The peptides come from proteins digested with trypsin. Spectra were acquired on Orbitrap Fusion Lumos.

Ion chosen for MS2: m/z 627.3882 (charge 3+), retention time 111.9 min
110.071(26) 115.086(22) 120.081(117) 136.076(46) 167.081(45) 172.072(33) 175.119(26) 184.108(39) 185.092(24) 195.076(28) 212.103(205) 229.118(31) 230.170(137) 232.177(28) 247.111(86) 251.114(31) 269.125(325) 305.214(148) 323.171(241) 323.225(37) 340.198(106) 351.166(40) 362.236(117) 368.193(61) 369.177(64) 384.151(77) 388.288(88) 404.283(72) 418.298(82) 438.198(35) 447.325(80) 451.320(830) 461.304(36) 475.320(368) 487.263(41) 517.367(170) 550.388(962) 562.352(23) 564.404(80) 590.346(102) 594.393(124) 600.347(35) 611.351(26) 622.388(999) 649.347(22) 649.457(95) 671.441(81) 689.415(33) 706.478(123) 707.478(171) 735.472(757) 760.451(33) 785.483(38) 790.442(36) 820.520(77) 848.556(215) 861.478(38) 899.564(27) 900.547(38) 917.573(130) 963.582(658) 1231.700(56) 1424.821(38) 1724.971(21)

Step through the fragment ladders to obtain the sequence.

The precursor m/z of 627.3882 at charge 3+ translates to a neutral mass of 1879.143 Da.

Stepping through the y ions from the C-terminus, beginning from water plus a proton (19.018):
y1 451.320: +432.302 = K(+304.21)
y2 550.388: +99.068 = V
y3 649.457: +99.069 = V
y4 706.478: +57.021 = G
y5 820.520: +114.042 = N
y6 917.573: +97.053 = P
Interval from the last y ion to the full peptide (MH+): 962.58 = residues not identified by this step

b ladder, read from the N-terminal end, beginning with a proton (1.007):
b1 362.236: +361.229 = G with the terminal +304.21
b2 475.320: +113.084 = L/I
b3 622.388: +147.068 = F
b4 735.472: +113.084 = L/I
b5 848.556: +113.084 = L/I
b6 963.582: +115.026 = D
b ion 1231.700: +268.118 = a mass that would fit H + M
Last b ion to whole peptide (MH+, less water): 630.44 = residues not identified by this step

The matched peptide is (tmtpro)-GLFIIDPNGVVK(tmtpro), calculated mass 1879.143 Da. The mass differences alone cannot distinguish L from I.

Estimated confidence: confident, 99%
Assignments: 622.388 [b3] | 550.388 [y2] | 451.320 [y1] | 735.472 [b4] | 963.582 [b6] | 475.320 [b2] | 269.125 [internal-PNG] | 848.556 [b5] | 212.103 [internal-PN] | 707.478 [a4] | 305.214 [tag ion] | 917.573 [y6] | 594.393 [a3] | 706.478 [y4] | 120.081 [Imm-F] | 362.236 [b1] | 649.457 [y3] | 447.325 [a2] | 384.151 [internal-DPNG] | 820.520 [y5] | 368.193 [internal-PNGV] | 1231.700 [b9] | 184.108 [internal-PN-CO] | 900.547 [y6-NH3] | 172.072 [internal-NG] | 229.118 [internal-ID]